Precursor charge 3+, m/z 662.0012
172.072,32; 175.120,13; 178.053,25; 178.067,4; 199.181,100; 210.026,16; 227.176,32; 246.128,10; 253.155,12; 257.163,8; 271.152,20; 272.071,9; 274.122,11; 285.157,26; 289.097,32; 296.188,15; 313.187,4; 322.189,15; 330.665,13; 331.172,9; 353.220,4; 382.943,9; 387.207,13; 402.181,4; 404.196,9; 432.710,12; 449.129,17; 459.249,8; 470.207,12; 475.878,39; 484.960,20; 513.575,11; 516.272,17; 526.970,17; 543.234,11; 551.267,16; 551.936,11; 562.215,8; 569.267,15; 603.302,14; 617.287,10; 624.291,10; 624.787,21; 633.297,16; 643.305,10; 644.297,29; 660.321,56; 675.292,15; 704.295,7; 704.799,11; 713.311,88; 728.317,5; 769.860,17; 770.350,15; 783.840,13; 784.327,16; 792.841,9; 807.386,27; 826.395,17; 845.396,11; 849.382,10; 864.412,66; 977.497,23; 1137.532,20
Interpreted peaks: 175.120 = y1; 199.181 = int LL-CO; 227.176 = int LL; 246.128 = int LC(+57.02)-CO; 274.122 = int LC(+57.02); 289.097 = int C(+57.02)Q; 322.189 = y2; 330.665 = y6 2+; 387.207 = int LLC(+57.02); 402.181 = int LC(+57.02)Q; 404.196 = y7 2+; 432.710 = y8 2+; 449.129 = int C(+57.02)QC(+57.02); 459.249 = y3; 516.272 = y4; 551.267 = y14 3+; 562.215 = int LC(+57.02)QC(+57.02); 569.267 = y10 2+; 603.302 = y5; 624.291 = y11-H2O 2+; 624.787 = y11-NH3 2+; 633.297 = y11 2+; 643.305 = y6-NH3; 660.321 = y6; 704.295 = y12-H2O 2+; 704.799 = y12-NH3 2+; 713.311 = y12 2+; 769.860 = y13 2+; 807.386 = y7; 826.395 = y14 2+; 864.412 = y8; 977.497 = y9; 1137.532 = y10
Best candidate: GFKLLC(+57.02)QC(+57.02)LGFGSGHFR
Confidence: secure, 99%
Lower-ranked matches: nothing close
Formula: C89H134N26O22S2; Theoretical neutral mass: 1982.9607 Da; Precursor error: +10.6 ppm; Explained intensity: 63%; Bond coverage: 14 of 16; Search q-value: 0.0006; Protein's organism: Homo sapiens; Termini: one end was not made by the enzyme; Order not shown by the fragments: G1-K3

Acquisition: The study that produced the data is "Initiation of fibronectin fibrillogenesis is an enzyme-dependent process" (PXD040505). Sample origin: Homo sapiens. The peptides come from proteins digested with trypsin. Precursor fragmentation: HCD.